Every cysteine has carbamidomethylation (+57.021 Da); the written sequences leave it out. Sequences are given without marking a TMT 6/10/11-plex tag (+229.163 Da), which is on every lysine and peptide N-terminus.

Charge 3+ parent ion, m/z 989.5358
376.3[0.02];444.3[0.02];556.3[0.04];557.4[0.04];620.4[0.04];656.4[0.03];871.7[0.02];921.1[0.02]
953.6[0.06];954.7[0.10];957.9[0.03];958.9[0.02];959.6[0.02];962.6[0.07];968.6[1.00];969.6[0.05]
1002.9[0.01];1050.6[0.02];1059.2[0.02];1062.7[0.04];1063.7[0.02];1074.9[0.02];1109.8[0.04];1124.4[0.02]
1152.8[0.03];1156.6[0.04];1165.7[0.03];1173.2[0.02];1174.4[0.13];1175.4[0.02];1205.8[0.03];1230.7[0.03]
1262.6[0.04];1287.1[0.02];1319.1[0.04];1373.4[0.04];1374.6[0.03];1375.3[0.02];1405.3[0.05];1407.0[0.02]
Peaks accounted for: 1174.4 (b18^2+) | 1062.7 (b7) | 620.4 (y3) | 1109.8 (b17^2+) | 1319.1 (y20^2+) | 1205.8 (y18^2+) | 656.4 (b4) | 444.3 (b2) | 1074.9 (y16^2+) | 1050.6 (y7) | 1063.7 (b7 M+1) | 376.3 (y1)
Interpretation: TILVYSRPPCQPQFSLTEPM[Oxidation]K - 99%
Calculated monoisotopic mass: 2965.5811 Da
Precursor error: +1.5 ppm
Backbone bonds with an ion: 10 of 20
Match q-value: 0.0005
Measured neutral mass: 2965.586 Da

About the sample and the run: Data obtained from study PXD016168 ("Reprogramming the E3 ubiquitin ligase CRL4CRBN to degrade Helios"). Taxonomy: Homo sapiens. Cleavage enzyme: trypsin. Spectra were acquired by CID fragmentation; the instrument was Orbitrap Fusion Lumos. Fragment tolerance: 0.5 m/z.